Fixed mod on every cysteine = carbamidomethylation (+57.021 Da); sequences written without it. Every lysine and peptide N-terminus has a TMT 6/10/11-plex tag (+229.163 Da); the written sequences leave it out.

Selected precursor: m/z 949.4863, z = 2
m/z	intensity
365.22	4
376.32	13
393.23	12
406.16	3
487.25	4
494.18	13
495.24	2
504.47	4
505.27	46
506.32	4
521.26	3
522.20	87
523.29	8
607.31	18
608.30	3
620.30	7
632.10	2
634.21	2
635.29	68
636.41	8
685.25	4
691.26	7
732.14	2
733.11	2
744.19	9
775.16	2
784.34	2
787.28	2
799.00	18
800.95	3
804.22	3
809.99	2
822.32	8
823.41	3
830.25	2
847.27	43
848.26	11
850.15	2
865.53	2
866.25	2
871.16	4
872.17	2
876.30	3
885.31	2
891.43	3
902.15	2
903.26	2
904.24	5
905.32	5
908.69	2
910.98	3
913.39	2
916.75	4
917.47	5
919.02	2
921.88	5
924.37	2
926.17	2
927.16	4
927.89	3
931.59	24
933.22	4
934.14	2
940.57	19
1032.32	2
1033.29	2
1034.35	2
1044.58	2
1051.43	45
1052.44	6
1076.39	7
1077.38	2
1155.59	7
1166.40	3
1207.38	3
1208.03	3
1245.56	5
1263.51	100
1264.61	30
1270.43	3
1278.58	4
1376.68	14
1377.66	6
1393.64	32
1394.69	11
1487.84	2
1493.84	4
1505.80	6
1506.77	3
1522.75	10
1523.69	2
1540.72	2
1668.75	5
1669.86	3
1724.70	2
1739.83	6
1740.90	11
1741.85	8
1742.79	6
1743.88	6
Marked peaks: 365.22 [a1+]; 376.32 [y1+]; 393.23 [b1+]; 487.25 [y2-H2O+]; 494.18 [a2+]; 505.27 [y2+]; 506.32 [y2+ iso1]; 522.20 [b2+]; 523.29 [b2+ iso1]; 607.31 [a3+]; 620.30 [y3+]; 635.29 [b3+]; 636.41 [b3+ iso1]; 691.26 [y4+]; 822.32 [y5+]; 823.41 [y5+ iso1]; 847.27 [b5+]; 848.26 [b5+ iso1]; 940.57 [precursor-H2O++]; 1051.43 [y7+]; 1052.44 [y7+ iso1]; 1076.39 [b7+]; 1077.38 [b7+ iso1]; 1245.56 [y9-H2O+]; 1263.51 [y9+]; 1264.61 [y9+ iso1]; 1278.58 [b9+]; 1376.68 [y10+]; 1377.66 [y10+ iso1]; 1393.64 [b10+]; 1394.69 [b10+ iso1]; 1522.75 [b11+]; 1523.69 [b11+ iso1]
Proposed peptides:
  YEIPDTQMADEK: very high
Theoretical neutral mass: 1896.9545 Da | Bonds covered: 9 of 11 | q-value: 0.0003 | Species: Homo sapiens | Measured neutral mass: 1896.958 Da

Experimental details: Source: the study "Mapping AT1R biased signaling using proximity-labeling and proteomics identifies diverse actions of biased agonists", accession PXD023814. The biological source of the sample is Homo sapiens. Conditions of this sample: material: cells (streptavidin-enriched proximity-labeled proteins); genotype: doxycycline-inducible AT1R-APEX overexpression; extract: biotin-streptavidin enrichment; method: TMT multiplexed labeling, Orbitrap. Digestion: trypsin. Which fragmentation method? CID. The fragment scans are low resolution (about ±0.5 m/z).